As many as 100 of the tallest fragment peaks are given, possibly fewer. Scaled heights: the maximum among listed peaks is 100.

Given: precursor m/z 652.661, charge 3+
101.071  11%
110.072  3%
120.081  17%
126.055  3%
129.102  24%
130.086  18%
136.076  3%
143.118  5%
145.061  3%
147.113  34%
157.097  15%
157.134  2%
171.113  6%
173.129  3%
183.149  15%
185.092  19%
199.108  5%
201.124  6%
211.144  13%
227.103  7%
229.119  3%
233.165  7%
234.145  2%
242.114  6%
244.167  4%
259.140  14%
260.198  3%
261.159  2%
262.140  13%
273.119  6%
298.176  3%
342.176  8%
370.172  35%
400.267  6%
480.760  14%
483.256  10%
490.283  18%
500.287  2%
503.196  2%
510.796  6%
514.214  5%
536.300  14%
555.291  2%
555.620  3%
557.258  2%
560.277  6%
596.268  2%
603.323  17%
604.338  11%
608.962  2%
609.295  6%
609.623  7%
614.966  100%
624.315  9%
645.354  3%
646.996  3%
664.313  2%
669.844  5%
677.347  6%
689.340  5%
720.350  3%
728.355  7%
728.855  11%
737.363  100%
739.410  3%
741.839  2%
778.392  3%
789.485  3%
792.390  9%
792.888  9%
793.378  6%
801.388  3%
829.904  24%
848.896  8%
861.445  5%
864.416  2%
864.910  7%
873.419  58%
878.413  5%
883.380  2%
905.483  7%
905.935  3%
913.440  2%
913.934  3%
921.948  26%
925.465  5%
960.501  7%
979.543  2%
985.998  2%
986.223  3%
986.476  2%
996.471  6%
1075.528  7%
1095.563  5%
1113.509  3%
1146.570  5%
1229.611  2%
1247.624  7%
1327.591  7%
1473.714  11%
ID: IPSGQPETADVSREQVDK
Confidence in the match: 99%
Mods: none
Elemental formula: C81H134N24O32
Intensity explained: 71%
Cleavages seen: 13 of 17
Ions assigned: imm Q = 101.071, y1-H2O = 129.102, y1-NH3 = 130.086, int SG = 145.061, y1 = 147.113, int PS-CO = 157.097, a2 = 183.149, int PS = 185.092, int PE-CO = 199.108, b2 = 211.144, int PE = 227.103, int PSG = 242.114, y2 = 262.140, int SGQ = 273.119, b3 = 298.176, int PSGQ = 370.172, y8 2+ = 480.760, b5 = 483.256, int PETAD = 514.214, int PSGQPE = 596.268, y17 3+ = 614.966, y11 2+ = 624.315, b13 2+ = 669.844, y13-H2O 2+ = 728.355, y13-NH3 2+ = 728.855, y13 2+ = 737.363, b8-H2O = 792.390, y14-NH3 2+ = 792.888, b8-NH3 = 793.378, y14 2+ = 801.388, y15 2+ = 829.904, y7 = 861.445, b9-NH3 = 864.416, y16-NH3 2+ = 864.910, y16 2+ = 873.419, y17-NH3 2+ = 913.440, y17-NH3 2+ isotope = 913.934, y17 2+ = 921.948, y8 = 960.501, b10 = 996.471, y9 = 1075.528, y10 = 1146.570, y11-H2O = 1229.611, y11 = 1247.624, y13 = 1473.714

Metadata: Origin (species): Homo sapiens. Sample details: method: Q Exactive, LC-MS/MS. Cleaved with trypsin. MS/MS fragmentation: HCD.